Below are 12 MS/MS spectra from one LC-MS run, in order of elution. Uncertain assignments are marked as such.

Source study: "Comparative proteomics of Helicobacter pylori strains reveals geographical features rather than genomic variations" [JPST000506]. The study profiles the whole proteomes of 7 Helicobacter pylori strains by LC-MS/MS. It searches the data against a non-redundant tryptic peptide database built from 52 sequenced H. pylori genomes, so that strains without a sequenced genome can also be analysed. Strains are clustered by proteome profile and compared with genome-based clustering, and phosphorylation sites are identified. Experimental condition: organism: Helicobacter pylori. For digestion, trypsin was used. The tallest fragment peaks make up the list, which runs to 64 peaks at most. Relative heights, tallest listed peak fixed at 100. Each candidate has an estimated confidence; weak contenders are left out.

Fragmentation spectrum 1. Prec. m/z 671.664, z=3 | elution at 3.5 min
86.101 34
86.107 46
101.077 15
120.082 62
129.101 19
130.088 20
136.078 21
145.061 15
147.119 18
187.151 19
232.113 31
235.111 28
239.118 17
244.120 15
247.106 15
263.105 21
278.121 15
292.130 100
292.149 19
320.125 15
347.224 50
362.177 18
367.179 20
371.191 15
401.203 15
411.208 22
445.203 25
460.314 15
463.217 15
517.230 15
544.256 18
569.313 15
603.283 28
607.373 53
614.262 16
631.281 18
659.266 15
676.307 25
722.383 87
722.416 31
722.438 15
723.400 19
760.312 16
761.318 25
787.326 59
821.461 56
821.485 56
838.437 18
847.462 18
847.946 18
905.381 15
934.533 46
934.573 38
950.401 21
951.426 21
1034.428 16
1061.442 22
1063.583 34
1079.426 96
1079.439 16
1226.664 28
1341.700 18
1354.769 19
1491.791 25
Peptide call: [Carbamidomethyl]-DFTTHQYELVDFLSLK
Match confidence: long shot
Lower-ranked matches: DFTTH[Carbamidomethyl]QYELVDFLSLK, long shot; D[Carbamidomethyl]FTTHQYELVDFLSLK, long shot
Too few site-determining ions to place the modification firmly.
Explained peaks (best match):
120.082	F immonium
129.101	y1-H2O
130.088	y1-NH3
136.078	Y immonium
145.061	a1
292.130	a2
320.125	b2
347.224	y3
460.314	y4
463.217	internal-DFLS
607.373	y5
631.281	a5
659.266	b5
722.416	y6
787.326	b6
821.485	y7
838.437	y14-H2O^2
934.573	y8
950.401	b7
1061.442	b8-H2O
1063.583	y9
1079.439	b8
1226.664	y10
1491.791	y12

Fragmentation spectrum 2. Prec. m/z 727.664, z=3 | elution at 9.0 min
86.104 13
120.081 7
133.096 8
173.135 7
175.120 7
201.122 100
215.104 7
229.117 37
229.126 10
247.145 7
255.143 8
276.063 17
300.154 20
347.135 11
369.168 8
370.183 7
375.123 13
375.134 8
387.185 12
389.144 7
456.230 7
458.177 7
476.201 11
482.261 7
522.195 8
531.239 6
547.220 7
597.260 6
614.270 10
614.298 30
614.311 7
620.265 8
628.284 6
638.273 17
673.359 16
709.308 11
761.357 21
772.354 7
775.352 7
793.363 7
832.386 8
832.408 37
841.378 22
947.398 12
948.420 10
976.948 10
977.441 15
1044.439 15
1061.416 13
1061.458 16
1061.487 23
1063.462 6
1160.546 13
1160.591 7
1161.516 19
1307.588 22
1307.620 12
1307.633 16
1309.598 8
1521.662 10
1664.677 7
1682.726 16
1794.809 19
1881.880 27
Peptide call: DLASLC[Carbamidomethyl]DVFVNDAFGTSH[Carbamidomethyl]R
Match confidence: likely
Explained peaks:
120.081	F immonium
175.120	y1
201.122	a2
215.104	internal-DV
229.117	b2
247.145	internal-VF
276.063	internal-C[Carbamidomethyl]D
300.154	b3
375.134	internal-C[Carbamidomethyl]DV
387.185	b4
456.230	y3
482.261	b5-H2O
531.239	y9^2
614.298	y5
761.357	y6
832.408	y7
841.378	y14^2
976.948	y17^2
977.441	y17^2 M+1
1044.439	y9-NH3
1061.487	y9
1160.546	y10
1307.620	y11
1794.809	y15
1881.880	y16

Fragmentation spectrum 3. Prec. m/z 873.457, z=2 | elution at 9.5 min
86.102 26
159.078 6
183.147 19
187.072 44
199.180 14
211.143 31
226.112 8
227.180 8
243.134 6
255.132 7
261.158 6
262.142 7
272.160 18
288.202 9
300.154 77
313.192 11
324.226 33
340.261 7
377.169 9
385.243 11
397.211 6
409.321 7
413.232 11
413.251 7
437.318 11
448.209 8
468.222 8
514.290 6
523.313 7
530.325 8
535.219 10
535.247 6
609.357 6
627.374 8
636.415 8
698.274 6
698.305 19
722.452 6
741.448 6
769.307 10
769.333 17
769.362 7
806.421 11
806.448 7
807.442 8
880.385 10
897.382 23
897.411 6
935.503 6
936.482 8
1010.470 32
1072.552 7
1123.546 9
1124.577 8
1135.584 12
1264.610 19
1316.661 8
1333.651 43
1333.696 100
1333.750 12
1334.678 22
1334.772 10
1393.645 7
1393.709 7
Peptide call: DALIPILIQAYSADDK
Match confidence: likely
Explained peaks:
159.078	a2
183.147	internal-IP-CO
187.072	b2
211.143	internal-IP
262.142	y2
272.160	a3
300.154	b3
324.226	internal-LIP
377.169	y3
385.243	a4
413.232	b4
448.209	y4
698.305	y6
769.333	y7
807.442	y15-NH3^2
880.385	y8-NH3
897.382	y8
1010.470	y9
1123.546	y10
1316.661	y12-NH3
1333.696	y12

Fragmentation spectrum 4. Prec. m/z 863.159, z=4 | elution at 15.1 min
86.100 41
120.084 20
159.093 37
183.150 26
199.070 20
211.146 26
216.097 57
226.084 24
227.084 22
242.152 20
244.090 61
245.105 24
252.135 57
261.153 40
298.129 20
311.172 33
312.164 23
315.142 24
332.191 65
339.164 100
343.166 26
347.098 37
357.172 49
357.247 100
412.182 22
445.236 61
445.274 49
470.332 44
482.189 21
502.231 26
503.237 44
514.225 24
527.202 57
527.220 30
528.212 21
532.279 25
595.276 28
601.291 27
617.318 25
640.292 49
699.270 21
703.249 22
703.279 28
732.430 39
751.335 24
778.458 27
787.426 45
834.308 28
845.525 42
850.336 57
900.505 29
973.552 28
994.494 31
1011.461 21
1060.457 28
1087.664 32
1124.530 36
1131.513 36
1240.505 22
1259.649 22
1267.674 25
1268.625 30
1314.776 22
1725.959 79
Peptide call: [Carbamidomethyl]-GELC[Carbamidomethyl]GEFPLAIWQTGSGTQTNMNLNEVIANK
Match confidence: long shot
Explained peaks:
120.084	F immonium
159.093	W immonium
216.097	a2
226.084	b2-H2O
244.090	b2
261.153	y2
332.191	y3
339.164	b3-H2O
347.098	internal-C[Carbamidomethyl]GE
357.172	b3
445.274	y4
703.279	b6
787.426	y7
850.336	b7
900.505	y8
1060.457	b9
1131.513	b10
1259.649	y11

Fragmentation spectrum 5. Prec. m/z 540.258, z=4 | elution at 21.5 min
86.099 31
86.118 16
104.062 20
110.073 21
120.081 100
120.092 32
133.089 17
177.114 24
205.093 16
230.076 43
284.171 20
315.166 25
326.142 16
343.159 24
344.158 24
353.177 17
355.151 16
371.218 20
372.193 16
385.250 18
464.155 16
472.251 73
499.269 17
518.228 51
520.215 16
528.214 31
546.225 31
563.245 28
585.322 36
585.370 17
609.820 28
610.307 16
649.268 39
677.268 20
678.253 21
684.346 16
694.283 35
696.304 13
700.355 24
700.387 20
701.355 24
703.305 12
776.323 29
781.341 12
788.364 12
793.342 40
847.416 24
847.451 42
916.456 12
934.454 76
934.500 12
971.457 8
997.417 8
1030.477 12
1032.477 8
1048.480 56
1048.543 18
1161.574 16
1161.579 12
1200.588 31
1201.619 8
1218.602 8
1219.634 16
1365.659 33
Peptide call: NN[Deamidated]LYGMVFGLNSFDITSHK
Match confidence: very likely
Lower-ranked matches: N[Deamidated]NLYGMVFGLNSFDITSHK, long shot
Too few site-determining ions to place the modification firmly.
Explained peaks (best match):
86.099	L/I immonium
110.073	H immonium
120.081	F immonium
230.076	b2
284.171	y2
315.166	a3
326.142	internal-TSH
343.159	b3
472.251	y4
546.225	b5-NH3
563.245	b5
585.322	y5
677.268	b6-NH3
694.283	b6
700.355	y6
776.323	b7-NH3
793.342	b7
847.416	y7
916.456	y8-H2O
934.454	y8
1030.477	y9-H2O
1048.480	y9
1161.579	y10
1200.588	y11-H2O
1218.602	y11
1365.659	y12

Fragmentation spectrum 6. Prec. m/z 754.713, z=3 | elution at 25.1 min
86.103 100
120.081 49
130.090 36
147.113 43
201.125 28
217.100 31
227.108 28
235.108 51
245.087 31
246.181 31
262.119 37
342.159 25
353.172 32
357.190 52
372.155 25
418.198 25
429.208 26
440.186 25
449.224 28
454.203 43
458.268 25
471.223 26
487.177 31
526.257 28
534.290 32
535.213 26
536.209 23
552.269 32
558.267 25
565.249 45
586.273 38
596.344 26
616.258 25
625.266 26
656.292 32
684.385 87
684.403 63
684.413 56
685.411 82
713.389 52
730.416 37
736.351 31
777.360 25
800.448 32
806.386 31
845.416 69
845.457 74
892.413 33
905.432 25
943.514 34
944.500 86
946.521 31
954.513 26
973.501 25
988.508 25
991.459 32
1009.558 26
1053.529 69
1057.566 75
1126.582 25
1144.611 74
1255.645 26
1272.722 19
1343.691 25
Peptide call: FNSADISALAQSLVN[Deamidated]QQVEVK
Match confidence: very likely
Explained peaks:
120.081	F immonium
147.113	y1
246.181	y2
262.119	b2
357.190	y6-NH3^2
535.213	b5
713.389	y6-NH3
730.416	y6
944.500	y8
1144.611	y10
1255.645	y11-NH3
1343.691	y12

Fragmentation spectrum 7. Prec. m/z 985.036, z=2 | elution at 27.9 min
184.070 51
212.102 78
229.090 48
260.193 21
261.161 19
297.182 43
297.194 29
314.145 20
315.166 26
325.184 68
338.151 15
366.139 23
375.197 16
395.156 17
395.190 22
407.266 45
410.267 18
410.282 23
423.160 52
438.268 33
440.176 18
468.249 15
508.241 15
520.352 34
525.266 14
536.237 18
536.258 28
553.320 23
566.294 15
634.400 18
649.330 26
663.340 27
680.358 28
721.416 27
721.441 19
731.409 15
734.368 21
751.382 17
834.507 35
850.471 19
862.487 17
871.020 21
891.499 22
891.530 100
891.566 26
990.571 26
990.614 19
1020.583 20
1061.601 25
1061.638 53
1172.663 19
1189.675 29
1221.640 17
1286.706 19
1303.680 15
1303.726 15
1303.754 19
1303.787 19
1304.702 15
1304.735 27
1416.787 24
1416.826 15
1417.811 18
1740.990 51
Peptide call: [Carbamidomethyl]-GNPGGLLNQAVGLSNLFIK
Match confidence: toss-up
Explained peaks:
212.102	internal-NP
229.090	b2
260.193	y2
261.161	internal-LF
314.145	internal-NQA
315.166	internal-LSN
366.139	b4-NH3
407.266	y3
423.160	b5-NH3
438.268	internal-PGGLL
520.352	y4
536.237	b6-NH3
634.400	y5
649.330	b7-NH3
721.416	y6
834.507	y7
862.487	y17-NH3^2
871.020	y17^2
891.530	y8
990.614	y9
1061.638	y10
1172.663	y11-NH3
1189.675	y11
1286.706	y12-NH3
1303.726	y12
1416.826	y13
1740.990	y17

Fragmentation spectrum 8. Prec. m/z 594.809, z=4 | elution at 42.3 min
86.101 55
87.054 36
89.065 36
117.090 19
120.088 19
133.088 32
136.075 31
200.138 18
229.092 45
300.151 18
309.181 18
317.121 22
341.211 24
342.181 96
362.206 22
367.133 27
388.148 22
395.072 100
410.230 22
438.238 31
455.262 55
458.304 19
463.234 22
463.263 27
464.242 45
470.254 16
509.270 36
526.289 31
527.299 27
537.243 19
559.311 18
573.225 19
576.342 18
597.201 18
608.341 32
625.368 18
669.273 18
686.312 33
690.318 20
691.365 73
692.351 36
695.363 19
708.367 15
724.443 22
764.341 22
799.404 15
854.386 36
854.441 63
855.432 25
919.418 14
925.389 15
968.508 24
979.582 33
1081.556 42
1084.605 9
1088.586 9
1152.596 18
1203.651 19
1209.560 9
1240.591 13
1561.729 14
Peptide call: [Carbamidomethyl]-GNLLAVVLADNSANLYDITSQK
Match confidence: toss-up
Explained peaks:
87.054	a1
136.075	Y immonium
229.092	b2
342.181	b3
362.206	y3
388.148	internal-ADNS
438.238	b4-NH3
455.262	b4
509.270	b5-NH3
526.289	b5
559.311	y5-NH3
576.342	y5
608.341	b6-NH3
625.368	b6
691.365	y6
724.443	b7
854.441	y7
1081.556	y9
1152.596	y10

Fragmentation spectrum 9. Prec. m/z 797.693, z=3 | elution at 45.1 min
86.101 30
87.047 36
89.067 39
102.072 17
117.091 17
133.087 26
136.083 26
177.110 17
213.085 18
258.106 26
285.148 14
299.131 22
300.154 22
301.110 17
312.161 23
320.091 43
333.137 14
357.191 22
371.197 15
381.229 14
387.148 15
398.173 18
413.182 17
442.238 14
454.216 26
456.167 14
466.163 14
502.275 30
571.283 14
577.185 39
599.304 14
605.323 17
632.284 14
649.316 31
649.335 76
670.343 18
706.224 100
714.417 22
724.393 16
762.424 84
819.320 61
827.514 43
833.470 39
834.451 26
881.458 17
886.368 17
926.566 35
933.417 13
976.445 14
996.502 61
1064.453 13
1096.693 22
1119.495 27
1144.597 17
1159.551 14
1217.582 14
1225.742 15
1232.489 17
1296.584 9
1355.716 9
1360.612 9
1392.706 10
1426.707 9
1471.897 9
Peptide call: [Carbamidomethyl]-M[Oxidation]DEQELINEGYYAIFGAAGAR
Match confidence: toss-up
Explained peaks:
320.091	b2
357.191	y4-NH3
387.148	internal-EQE
398.173	internal-YYA
502.275	y6
577.185	b4
649.335	y7
706.224	b5
762.424	y8
819.320	b6
833.470	y9
1232.489	b10

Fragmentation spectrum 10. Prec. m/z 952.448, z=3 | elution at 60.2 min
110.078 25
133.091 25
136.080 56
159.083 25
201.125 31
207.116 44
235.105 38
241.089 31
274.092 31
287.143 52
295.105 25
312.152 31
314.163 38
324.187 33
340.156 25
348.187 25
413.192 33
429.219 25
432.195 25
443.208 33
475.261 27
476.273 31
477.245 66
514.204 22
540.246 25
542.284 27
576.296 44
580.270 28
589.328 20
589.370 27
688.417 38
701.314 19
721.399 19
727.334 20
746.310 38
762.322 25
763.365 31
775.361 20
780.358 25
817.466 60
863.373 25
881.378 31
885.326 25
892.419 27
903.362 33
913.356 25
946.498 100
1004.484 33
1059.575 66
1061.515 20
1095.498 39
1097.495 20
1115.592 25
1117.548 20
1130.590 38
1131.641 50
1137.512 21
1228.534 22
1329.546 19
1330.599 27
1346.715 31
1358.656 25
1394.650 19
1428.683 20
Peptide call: YAPLSDEHTTMTYSQALEEVLN[Deamidated]TLK
Match confidence: likely
Explained peaks:
207.116	a2
235.105	b2
340.156	internal-HTT
443.208	internal-ALEE
476.273	y4
688.417	y6
817.466	y7
863.373	b15^2
946.498	y8
1059.575	y9
1097.495	b10-H2O
1228.534	b11-H2O
1329.546	b12-H2O

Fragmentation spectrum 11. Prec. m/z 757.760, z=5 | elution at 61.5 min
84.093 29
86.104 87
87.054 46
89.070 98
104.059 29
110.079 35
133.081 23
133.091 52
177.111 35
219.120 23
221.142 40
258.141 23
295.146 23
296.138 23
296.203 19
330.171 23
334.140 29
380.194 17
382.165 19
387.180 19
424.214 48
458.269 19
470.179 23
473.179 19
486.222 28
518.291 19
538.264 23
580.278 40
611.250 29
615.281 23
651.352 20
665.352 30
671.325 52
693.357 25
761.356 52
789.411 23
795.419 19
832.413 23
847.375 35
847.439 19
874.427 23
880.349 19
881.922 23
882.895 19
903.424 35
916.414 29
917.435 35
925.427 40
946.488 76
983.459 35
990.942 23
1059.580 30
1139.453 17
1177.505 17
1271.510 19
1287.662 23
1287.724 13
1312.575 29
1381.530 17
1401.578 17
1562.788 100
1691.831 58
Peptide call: GVSAHQITTGEAC[Carbamidomethyl]HLEASMIEGAFDLLK[Carbamidomethyl]DEGALEK
Match confidence: long shot
Explained peaks:
258.141	y2-H2O
580.278	b6
693.357	b7
761.356	y7
881.922	b17^2
916.414	b18-H2O^2
925.427	b18^2
946.488	y8
990.942	b19^2
1059.580	y9
1287.662	y11
1312.575	b13
1562.788	y14
1691.831	y15

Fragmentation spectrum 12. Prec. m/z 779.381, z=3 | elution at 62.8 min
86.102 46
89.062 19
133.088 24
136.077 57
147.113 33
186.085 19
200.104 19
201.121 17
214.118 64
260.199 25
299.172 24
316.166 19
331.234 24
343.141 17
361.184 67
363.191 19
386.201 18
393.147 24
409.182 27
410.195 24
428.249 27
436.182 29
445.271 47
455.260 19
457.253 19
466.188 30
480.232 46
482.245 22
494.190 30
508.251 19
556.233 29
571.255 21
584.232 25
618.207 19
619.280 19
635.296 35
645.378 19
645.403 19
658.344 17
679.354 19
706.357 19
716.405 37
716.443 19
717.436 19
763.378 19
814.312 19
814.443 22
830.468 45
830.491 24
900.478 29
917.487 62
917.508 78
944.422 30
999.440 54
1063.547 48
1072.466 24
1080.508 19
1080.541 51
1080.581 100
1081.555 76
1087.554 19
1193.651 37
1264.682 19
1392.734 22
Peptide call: VNFFATC[Trioxidation]LGAAIYSNASLNAIK
Match confidence: very likely
Explained peaks:
136.077	Y immonium
147.113	y1
200.104	internal-GAA
201.121	internal-SL
214.118	b2
260.199	y2
299.172	internal-LNA
331.234	y3
361.184	b3
386.201	internal-NASL
393.147	internal-C[Trioxidation]LGA
428.249	y4-NH3
436.182	internal-YSNA
445.271	y4
508.251	b4
645.403	y6
716.443	y7
814.312	b7-NH3
830.468	y8
900.478	y9-NH3
917.508	y9
944.422	b8
1063.547	y10-NH3
1072.466	b10
1080.581	y10
1193.651	y11
1264.682	y12
1392.734	y14